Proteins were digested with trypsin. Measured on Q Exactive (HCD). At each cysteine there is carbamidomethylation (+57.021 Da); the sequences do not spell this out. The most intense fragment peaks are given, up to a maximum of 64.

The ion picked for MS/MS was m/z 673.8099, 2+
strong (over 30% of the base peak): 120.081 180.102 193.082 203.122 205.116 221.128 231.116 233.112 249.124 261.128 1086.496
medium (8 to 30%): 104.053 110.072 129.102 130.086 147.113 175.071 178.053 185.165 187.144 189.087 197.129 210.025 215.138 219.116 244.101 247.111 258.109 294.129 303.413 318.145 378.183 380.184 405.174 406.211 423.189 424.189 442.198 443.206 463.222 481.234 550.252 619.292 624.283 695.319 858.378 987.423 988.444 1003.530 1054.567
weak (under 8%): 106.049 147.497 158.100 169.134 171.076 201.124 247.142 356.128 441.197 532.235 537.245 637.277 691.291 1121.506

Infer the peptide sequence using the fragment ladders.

The neutral mass is 1345.605 Da for the 2+ precursor at m/z 673.8099.

The y ladder begins at 19.018 (water plus a proton) and is read from the C-terminus:
y1 147.113: +128.095 = K
y3 406.211: +259.098 = maybe C(+57.02) + V, or M + Q; order not shown
y4 537.245: +131.034 = M
y5 624.283: +87.038 = S
y6 695.319: +71.036 = A
y7 858.378: +163.059 = Y
y8 987.423: +129.045 = E
y9 1086.496: +99.073 = V
Delta (MH+ - last y): 260.12 = maybe L/I + M(+15.99), or P + Y; order not shown

That gives <260.12>VEYASM<259.098>K; these steps do not settle the rest.

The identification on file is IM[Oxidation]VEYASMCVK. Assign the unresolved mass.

260.12: IM[Oxidation], 260.119 by calculation
259.098: C[Carbamidomethyl]V, 259.099 by calculation
Total: 1345.608 Da calculated, 1345.605 Da from the precursor.

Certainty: near certain, 99%
What each peak is: immonium M (104.053), y1-18 (129.102), y1-17 (130.086), y1 (147.113), b2-64 (197.129), b2 (261.128), y3 (406.211), y4 (537.245), y5 (624.283), y6 (695.319), y7 (858.378), y8 (987.423), y9 (1086.496)